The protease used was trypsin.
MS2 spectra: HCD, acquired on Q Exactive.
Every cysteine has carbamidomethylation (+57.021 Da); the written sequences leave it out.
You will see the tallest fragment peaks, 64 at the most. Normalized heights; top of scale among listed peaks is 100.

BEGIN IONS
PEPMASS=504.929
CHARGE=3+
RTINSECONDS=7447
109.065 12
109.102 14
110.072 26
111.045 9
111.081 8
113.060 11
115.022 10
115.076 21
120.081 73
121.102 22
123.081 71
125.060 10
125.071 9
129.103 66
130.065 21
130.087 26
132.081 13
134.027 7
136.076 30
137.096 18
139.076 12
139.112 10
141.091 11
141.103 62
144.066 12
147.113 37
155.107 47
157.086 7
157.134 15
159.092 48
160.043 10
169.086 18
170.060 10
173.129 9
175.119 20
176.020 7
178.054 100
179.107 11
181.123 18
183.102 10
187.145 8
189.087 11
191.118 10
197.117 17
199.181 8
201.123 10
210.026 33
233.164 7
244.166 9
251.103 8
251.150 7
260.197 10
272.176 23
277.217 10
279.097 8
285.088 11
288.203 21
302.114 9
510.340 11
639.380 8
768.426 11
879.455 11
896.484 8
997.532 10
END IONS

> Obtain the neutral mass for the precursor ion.
The calculation (m/z − 1.00728) × 3 returns 1511.765 Da.

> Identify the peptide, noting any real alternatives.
{"IWDTTQEEHLLK": "firm, 99%"}

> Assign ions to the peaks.
y1-H2O: 129.103
immonium W: 159.092
y1: 147.113
immonium H: 110.072
y1-NH3: 130.087
a2: 272.176
y4: 510.340
y7-NH3: 879.455
y6: 768.426
y2: 260.197
y8: 997.532
y3++: 187.145
y5: 639.380
y7: 896.484

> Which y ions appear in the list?
y1, y2, y3, y4, y5, y6, y7 and y8.

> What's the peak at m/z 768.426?
m/z 768.426 is due to y6, that is, the last 6 residues (EEHLLK), charge 1+.